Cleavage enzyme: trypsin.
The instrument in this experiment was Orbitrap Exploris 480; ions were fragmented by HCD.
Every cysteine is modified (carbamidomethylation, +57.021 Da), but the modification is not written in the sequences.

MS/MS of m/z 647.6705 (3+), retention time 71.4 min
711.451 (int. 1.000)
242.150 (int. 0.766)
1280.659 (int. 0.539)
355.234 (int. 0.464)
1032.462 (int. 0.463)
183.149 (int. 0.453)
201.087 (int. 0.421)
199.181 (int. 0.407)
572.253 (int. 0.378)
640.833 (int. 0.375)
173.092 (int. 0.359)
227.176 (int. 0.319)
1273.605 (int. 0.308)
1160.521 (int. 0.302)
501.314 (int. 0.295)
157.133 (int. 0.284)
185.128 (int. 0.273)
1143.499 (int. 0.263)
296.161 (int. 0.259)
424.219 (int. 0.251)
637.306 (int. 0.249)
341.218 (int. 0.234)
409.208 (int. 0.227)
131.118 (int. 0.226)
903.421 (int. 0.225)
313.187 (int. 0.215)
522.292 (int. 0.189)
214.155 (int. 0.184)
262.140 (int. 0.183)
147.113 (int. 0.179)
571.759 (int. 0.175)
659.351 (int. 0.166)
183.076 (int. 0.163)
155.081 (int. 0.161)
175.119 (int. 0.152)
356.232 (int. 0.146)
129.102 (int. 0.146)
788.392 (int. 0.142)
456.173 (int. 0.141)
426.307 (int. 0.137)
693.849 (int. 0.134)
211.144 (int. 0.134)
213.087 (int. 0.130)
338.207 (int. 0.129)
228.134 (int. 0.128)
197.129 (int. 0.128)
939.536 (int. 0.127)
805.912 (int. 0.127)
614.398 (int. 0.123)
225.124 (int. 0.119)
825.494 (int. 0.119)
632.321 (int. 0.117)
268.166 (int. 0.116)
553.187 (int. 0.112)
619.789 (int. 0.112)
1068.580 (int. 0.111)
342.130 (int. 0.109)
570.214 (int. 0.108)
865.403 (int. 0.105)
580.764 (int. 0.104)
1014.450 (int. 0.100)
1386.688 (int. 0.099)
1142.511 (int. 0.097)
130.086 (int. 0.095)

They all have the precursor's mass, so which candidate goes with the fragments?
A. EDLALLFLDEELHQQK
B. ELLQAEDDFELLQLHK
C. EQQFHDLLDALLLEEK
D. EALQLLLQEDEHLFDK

It is D, EALQLLLQEDEHLFDK. Matched b and y ions by option: 1 for A, 3 for B, 1 for C and 15 for D.

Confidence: confident, 99%
Explained peaks: 129.102 is y1-H2O; 130.086 is y1-NH3; 147.113 is y1; 173.092 is a2; 183.076 is b2-H2O; 201.087 is b2; 262.140 is y2; 296.161 is b3-H2O; 313.187 is internal ALQ; 355.234 is internal LQL; 409.208 is y3; 424.219 is b4-H2O; 522.292 is y4; 571.759 is y9-H2O++; 572.253 is y9-NH3++; 580.764 is y9++; 637.306 is y10++; 659.351 is y5; 693.849 is y11++; 788.392 is y6; 805.912 is y13-NH3++; 903.421 is y7; 1014.450 is y8-H2O; 1032.462 is y8; 1142.511 is y9-H2O; 1143.499 is y9-NH3; 1160.521 is y9; 1273.605 is y10; 1386.688 is y11